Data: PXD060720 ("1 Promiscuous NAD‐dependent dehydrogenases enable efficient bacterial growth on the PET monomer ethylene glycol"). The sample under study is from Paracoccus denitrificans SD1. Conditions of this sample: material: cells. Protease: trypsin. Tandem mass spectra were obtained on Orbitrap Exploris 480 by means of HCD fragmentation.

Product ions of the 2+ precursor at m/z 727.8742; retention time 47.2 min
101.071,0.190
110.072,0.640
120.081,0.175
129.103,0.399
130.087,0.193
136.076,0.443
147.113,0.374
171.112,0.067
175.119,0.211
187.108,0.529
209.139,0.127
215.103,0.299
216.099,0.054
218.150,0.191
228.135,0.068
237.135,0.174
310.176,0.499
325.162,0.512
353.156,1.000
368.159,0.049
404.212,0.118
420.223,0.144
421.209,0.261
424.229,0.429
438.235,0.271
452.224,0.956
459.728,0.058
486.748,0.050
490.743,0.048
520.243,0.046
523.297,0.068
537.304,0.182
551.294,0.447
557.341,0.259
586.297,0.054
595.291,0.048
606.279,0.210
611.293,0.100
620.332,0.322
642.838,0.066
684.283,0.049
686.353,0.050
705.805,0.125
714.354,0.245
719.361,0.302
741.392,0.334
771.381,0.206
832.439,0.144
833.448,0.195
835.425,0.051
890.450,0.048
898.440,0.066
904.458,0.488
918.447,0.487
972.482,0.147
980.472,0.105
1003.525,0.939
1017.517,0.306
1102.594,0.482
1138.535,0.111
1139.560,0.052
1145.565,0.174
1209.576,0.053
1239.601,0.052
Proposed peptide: SGAHVVYGFVQYK - 0.99
Modifications: none
Formula: C69H99N17O18
Mass error: -1.1 ppm
Share of listed intensity explained: 78%
Organism: Paracoccus denitrificans
Measured neutral mass: 1453.734 Da
Ions assigned: y(1) 147.113, y(2) 310.176, y(3) 438.235, y(4) 537.304, y(6) 741.392, y(7) 904.458, y(8) 1003.525, y(9) 1102.594, y(10)++ 620.332, b(3) 216.099, b(4) 353.156, b(5) 452.224, b(6) 551.294, b(7) 714.354, b(8) 771.381, b(9) 918.447, b(9)++ 459.728, b(10) 1017.517, b(11) 1145.565, y(1)-H2O 129.103, y(1)-NH3 130.087, y(3)-H2O 420.223, y(3)-NH3 421.209, a(4) 325.162, a(5) 424.229, a(6) 523.297, a(9) 890.450, parent-NH3++ 719.361, internal HV-CO 209.139, internal VQ 228.135, internal HV 237.135, internal YGF 368.159, imm Q 101.071, imm H 110.072, imm F 120.081, imm Y 136.076